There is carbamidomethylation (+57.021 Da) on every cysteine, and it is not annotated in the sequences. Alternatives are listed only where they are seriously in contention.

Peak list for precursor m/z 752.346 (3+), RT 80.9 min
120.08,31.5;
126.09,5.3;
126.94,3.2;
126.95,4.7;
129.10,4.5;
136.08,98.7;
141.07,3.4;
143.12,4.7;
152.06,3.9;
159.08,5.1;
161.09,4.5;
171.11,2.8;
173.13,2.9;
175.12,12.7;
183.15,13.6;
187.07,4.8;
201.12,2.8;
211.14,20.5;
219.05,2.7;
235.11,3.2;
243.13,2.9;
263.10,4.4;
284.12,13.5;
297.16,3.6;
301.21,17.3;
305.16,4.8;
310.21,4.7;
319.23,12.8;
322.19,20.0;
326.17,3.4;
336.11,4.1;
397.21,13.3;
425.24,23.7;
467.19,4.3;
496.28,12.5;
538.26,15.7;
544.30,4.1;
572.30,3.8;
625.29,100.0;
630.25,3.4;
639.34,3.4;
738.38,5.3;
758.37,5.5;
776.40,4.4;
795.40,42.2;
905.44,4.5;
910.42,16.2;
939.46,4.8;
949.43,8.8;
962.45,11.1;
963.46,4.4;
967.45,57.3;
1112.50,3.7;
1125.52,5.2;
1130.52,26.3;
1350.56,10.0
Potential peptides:
1. ADPLVDFFGYYGDGISSEFR | high
Modified residues: none
Theoretical neutral mass: 2254.0219 Da
Intensity explained: 83%
Observed mass: 2254.016 Da
Residues the ladder does not order: A1-D2, D6-F7, G9-Y10, S17-E18
Identified fragments: imm(F) 120.08 | imm(Y) 136.08 | GI-CO internal 143.12 | a2 159.08 | GI internal 171.11 | y1 175.12 | PL-CO internal 183.15 | b2 187.07 | IS internal 201.12 | PL internal 211.14 | DF-CO internal 235.11 | DF internal 263.10 | b3 284.12 | y2-NH3 305.16 | PLV internal 310.21 | y2 322.19 | DPL internal 326.17 | b4 397.21 | DPLV internal 425.24 | DFFG internal 467.19 | b5 496.28 | y4 538.26 | PLVDF internal 572.30 | y5 625.29 | y6 738.38 | b7 758.37 | y7 795.40 | b8 905.44 | y8 910.42 | y9-H2O 949.43 | y9 967.45 | y10-H2O 1112.50 | b10 1125.52 | y10 1130.52

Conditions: The protein sample was treated with trypsin for digestion. MS/MS fragmentation: HCD.